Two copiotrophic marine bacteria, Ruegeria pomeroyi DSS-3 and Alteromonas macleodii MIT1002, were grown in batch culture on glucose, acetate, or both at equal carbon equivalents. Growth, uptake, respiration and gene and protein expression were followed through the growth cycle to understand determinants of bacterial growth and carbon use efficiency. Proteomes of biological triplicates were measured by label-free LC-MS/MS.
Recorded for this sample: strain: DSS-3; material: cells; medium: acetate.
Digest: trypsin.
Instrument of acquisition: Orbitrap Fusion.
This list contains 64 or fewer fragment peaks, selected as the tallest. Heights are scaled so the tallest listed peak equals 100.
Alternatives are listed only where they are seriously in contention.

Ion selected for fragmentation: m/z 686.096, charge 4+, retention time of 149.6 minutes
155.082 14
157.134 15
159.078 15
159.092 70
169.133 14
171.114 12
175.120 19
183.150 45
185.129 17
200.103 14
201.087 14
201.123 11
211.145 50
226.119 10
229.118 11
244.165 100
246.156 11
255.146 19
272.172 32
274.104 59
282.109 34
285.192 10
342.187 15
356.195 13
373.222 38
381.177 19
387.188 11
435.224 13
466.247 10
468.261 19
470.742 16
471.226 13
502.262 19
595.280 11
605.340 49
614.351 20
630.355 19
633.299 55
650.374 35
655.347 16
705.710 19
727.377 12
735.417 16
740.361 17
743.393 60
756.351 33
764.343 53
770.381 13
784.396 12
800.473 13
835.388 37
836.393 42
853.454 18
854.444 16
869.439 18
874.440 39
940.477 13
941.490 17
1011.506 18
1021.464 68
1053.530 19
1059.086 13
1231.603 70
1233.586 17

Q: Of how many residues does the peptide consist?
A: A total of 27 residues.

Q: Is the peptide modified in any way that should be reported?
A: The answer is no.

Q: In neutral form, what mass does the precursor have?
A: 2740.355 Da, the result of (m/z minus 1.00728) times 4.

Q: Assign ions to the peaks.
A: [(175.120, "y1"), (272.172, "y2"), (373.222, "y3"), (502.262, "y4"), (633.299, "y5"), (764.343, "y6"), (835.388, "y7"), (1021.464, "y8"), (1231.603, "y10"), (356.195, "b5"), (471.226, "b6"), (756.351, "b9"), (869.439, "b10"), (940.477, "b11"), (1011.506, "b12"), (255.146, "y2-NH3"), (200.103, "int GAA"), (274.104, "int TGD"), (387.188, "int ITGD"), (468.261, "int PIWA"), (159.092, "immonium W")]

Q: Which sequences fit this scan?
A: {"VGGAADVDALAAITGDLPIWAMMETPR": 0.99}

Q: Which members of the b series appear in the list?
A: b5, b6, b9, b10, b11 and b12.